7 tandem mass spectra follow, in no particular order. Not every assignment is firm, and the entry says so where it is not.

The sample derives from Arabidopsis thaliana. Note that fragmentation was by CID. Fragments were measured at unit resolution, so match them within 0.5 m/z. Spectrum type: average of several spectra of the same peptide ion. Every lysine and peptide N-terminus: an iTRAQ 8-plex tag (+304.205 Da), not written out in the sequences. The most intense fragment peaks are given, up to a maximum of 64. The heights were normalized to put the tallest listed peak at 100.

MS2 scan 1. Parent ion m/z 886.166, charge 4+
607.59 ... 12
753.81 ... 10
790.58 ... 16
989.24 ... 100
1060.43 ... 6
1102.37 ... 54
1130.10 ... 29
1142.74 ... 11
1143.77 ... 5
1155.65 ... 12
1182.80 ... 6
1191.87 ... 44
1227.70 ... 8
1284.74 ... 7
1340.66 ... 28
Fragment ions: y6 790.58 | y10 1142.74 | y11(2+) 607.59 | y18(2+) 989.24 | y22(2+) 1130.10 | b9 1155.65 | b12 1340.66 | b23-H2O(2+) 1191.87 | y10 isotope 1143.77
Assignment: MYQGGAGGEAGGPGASGMDEDEAPPASGGAGPK (0.60)

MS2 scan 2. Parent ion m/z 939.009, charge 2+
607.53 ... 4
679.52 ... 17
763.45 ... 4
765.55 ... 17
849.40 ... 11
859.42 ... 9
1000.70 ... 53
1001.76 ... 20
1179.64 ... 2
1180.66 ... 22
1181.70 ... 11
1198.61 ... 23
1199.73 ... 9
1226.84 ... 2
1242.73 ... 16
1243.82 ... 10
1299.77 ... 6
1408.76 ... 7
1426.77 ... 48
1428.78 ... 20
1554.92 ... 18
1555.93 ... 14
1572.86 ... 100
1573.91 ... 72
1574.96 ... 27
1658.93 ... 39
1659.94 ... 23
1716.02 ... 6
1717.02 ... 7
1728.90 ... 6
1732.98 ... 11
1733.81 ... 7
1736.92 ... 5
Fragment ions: y3 679.52 | y6 1000.70 | y8 1242.73 | y10 1428.78 | b9 1198.61 | b11 1426.77 | b6-H2O 859.42 | b9-H2O 1180.66 | b11-H2O 1408.76 | a4 607.53 | y6 isotope 1001.76 | b9-H2O isotope 1181.70 | b9 isotope 1199.73 | y8 isotope 1243.82
Assignment: GSGEEIGTYVEK (0.90)

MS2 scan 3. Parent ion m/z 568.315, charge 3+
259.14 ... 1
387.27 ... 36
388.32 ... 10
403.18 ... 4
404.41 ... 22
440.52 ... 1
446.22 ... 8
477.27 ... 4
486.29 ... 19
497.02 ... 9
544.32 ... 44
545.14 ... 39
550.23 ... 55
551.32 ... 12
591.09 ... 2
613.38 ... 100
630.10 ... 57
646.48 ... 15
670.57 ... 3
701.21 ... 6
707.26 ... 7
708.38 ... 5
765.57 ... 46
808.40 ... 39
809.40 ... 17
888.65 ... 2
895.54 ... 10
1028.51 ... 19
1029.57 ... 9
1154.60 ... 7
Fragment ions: y3 387.27 | y6 808.40 | y7(2+) 486.29 | y8 1028.51 | b1 404.41 | b6 895.54 | y7-H2O(2+) 477.27 | y9(2+) or y4 550.23 | y3 isotope 388.32 | y6 isotope 809.40 | y8 isotope 1029.57
Assignment: VSLAGYEEYIVR (0.99)

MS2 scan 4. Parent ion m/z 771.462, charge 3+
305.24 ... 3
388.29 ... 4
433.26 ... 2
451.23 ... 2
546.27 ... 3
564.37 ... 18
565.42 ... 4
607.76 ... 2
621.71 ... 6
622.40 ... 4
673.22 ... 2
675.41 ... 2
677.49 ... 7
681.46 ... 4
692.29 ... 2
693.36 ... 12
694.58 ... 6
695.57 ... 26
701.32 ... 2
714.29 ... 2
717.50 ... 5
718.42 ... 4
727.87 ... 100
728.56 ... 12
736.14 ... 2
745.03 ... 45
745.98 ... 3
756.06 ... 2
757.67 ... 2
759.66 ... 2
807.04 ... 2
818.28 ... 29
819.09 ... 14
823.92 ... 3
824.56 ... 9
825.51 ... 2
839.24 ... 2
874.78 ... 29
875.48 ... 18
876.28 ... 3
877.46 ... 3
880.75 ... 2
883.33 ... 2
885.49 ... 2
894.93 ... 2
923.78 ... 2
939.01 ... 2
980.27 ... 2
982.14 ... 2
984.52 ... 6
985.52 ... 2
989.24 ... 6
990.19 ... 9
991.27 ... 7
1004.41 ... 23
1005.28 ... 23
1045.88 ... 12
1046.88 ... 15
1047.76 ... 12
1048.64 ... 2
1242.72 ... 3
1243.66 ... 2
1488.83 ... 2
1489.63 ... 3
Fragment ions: y2 564.37 | y3 677.49 | y4 824.56 | y9(2+) 714.29 | b4 717.50 | b6 885.49 | b7 984.52 | b9 1242.72 | b10(2+) 695.57 | b11 1488.83 | b11(2+) 745.03 | b12(2+) 818.28 | b13(2+) 874.78 | b14(3+) 727.87 | y14-H2O(2+) 939.01 | b11-H2O(2+) 736.14 | y2 isotope 565.42 | y4 isotope 825.51 | b7 isotope 985.52 | b9 isotope 1243.66
Assignment: IGEIPAVEEFVFLKL (0.90)

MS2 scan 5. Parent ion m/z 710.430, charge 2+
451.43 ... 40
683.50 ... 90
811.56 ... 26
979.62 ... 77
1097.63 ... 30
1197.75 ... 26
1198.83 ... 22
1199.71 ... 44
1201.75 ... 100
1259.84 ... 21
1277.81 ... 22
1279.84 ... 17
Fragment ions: y1 451.43 | b3 683.50 | b5 811.56
Assignment: HIQAGASK (0.90)

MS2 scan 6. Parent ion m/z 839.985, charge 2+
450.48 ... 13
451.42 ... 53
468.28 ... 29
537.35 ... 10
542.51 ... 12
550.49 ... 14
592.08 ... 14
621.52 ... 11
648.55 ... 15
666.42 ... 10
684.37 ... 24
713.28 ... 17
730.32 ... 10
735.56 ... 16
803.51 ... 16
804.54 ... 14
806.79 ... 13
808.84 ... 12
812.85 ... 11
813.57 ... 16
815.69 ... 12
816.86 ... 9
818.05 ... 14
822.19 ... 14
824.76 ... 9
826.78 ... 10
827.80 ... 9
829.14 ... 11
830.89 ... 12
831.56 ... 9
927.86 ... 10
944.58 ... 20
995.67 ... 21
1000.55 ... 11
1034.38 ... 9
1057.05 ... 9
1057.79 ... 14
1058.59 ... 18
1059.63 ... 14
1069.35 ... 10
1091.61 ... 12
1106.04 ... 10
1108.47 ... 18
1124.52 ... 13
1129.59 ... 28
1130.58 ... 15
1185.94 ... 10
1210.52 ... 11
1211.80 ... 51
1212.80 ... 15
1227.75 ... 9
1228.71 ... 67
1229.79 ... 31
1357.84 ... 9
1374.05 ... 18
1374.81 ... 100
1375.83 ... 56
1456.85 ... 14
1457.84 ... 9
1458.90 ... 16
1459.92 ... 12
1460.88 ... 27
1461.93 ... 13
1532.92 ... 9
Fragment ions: y1 451.42 | y2 550.49 | y3 621.52 | y4 735.56 | y6 995.67 | y8 1211.80 | b1 468.28 | b3 684.37 | b5 944.58 | b6 1058.59 | b7 1129.59 | b8 1228.71 | b2-H2O 537.35 | b3-H2O 666.42 | a4 803.51 | parent-H2O(2+) 830.89 | b6 isotope 1059.63 | b7 isotope 1130.58 | y8 isotope 1212.80 | b8 isotope 1229.79
Assignment: YSEFLNAVK (0.99)

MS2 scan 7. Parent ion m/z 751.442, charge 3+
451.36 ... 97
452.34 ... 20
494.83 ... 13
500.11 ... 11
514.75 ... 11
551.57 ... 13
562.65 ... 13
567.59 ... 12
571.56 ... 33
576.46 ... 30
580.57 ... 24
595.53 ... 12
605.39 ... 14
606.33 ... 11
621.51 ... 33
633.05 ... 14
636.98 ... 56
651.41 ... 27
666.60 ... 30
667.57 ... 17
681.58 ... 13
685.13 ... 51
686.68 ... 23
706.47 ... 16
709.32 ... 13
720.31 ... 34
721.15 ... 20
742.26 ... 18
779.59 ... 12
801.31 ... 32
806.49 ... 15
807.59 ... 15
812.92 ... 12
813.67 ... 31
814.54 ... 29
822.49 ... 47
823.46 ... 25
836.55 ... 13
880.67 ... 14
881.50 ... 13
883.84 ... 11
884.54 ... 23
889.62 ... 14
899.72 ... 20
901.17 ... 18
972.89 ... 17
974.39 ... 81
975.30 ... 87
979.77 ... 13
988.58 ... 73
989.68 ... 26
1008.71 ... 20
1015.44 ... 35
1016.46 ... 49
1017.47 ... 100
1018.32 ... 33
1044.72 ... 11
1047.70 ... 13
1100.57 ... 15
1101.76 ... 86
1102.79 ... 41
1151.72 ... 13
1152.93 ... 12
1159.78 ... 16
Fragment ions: y1 451.36 | y3 666.60 | y4 813.67 | y5 884.54 | y8 1151.72 | y8(2+) 576.46 | y9(2+) 633.05 | b5 889.62 | b6 988.58 | b7 1101.76 | b7(2+) 551.57 | b10(2+) 685.13 | b11(2+) 720.31 | y1 isotope 452.34 | b6 isotope 989.68 | b7 isotope 1102.79
Assignment: EENLVVLPGIAFSQK (0.99)